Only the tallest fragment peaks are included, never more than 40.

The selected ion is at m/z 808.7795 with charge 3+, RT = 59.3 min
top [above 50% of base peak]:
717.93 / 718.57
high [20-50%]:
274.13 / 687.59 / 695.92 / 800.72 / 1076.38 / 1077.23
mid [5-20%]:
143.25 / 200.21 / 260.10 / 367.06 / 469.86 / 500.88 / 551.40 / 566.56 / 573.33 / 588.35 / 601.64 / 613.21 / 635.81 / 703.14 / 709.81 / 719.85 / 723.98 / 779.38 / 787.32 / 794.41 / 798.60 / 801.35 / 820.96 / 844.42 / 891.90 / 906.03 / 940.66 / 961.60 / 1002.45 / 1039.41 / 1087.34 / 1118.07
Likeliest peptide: ASDVRDTSLRVPPGVTGTIVEVR, 60%
Peak identities: {"y2 or b3": 274.13, "b10++ or b16+++": 551.40, "y12++": 613.21, "y20+++ or b21+++": 717.93, "b20-H2O++": 1002.45, "y20++ or b21++": 1076.38}

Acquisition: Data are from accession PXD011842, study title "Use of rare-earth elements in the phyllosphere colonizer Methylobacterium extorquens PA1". The sample is from Methylorubrum extorquens PA1. The sample: strain: PA1; material: bacterial cells. Proteolytic enzyme: trypsin. Instrument used: Orbitrap Fusion. Fragmentation used: HCD. Expect fragment mass errors of up to 0.5 m/z.